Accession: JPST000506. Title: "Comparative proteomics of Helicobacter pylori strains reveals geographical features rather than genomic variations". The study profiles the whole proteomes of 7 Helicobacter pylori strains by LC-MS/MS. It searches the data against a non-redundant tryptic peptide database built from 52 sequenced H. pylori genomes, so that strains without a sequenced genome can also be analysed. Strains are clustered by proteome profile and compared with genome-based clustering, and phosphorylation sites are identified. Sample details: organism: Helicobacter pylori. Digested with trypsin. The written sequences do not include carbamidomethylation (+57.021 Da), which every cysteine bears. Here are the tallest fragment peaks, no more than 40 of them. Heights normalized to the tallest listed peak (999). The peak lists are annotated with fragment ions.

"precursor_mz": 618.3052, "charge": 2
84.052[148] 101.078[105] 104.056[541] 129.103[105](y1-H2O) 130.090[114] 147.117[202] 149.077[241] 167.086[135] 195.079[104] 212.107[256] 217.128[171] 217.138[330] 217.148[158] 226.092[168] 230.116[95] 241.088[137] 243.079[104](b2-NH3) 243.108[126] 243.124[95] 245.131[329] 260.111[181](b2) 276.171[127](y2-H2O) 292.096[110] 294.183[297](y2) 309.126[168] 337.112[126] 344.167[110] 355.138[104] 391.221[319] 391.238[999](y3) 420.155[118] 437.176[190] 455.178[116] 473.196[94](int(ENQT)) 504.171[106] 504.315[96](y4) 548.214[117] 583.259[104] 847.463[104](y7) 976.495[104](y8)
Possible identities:
#1 MQENQTIPFK 0.99
Modified residues: none; Chemical formula: C54H86N14O17S; Backbone bonds with an ion: 5 of 9; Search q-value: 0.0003; Neutral mass: 1234.596 Da; Residues the ladder does not order: M1-Q2, N4-T6, F9-K10